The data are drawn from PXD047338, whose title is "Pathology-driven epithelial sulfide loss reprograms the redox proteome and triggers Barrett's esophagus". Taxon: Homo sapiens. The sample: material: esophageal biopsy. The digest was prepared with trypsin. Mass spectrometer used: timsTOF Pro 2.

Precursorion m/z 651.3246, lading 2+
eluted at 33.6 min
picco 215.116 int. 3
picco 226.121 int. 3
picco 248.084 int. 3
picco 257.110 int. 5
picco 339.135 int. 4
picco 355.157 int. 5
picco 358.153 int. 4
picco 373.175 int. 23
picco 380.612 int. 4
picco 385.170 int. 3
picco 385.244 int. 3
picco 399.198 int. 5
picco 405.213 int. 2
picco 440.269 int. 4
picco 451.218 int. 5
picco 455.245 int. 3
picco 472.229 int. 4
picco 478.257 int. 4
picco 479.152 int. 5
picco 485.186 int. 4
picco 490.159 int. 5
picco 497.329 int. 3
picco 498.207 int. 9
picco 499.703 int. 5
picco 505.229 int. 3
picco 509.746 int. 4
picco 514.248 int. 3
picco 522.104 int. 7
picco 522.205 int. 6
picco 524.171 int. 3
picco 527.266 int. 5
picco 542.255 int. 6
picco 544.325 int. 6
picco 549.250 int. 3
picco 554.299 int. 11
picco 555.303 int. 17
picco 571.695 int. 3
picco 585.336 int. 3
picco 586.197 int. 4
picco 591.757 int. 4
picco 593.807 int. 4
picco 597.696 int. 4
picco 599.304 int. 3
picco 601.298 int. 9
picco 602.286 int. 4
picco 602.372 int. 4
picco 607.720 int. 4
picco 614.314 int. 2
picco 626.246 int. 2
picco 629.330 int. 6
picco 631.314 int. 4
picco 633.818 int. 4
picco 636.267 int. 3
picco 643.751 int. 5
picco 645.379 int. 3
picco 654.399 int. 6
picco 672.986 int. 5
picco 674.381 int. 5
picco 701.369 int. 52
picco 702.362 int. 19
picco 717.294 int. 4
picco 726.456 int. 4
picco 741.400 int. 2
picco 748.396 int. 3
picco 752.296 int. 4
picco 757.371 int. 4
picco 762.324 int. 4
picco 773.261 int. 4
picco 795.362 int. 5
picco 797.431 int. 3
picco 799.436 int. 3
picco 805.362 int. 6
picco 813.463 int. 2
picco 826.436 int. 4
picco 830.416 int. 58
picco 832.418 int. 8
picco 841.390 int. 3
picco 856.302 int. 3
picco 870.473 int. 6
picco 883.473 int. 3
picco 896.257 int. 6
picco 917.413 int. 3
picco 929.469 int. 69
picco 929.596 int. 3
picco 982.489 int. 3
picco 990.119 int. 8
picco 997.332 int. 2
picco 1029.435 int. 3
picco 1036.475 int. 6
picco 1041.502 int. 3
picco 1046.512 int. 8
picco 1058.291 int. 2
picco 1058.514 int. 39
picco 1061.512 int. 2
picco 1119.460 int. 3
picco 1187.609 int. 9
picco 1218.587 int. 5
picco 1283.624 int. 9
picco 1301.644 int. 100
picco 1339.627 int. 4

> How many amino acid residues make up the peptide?
The peptide is 12 residues long.

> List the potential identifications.
- DKEVEFGGPAPR [99%]

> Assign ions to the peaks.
[(440.269, "y4"), (554.299, "y6"), (701.369, "y7"), (830.416, "y8"), (929.469, "y9"), (1058.514, "y10"), (593.807, "y11^2+"), (373.175, "b3"), (472.229, "b4"), (805.362, "b7"), (1041.502, "y10-17"), (226.121, "b2-18"), (355.157, "b3-18"), (1301.644, "precursor")]

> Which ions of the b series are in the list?
b3, b4 and b7.

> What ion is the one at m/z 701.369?
Identity of m/z 701.369: y7 - the last 7 residues (FGGPAPR), charge 1+.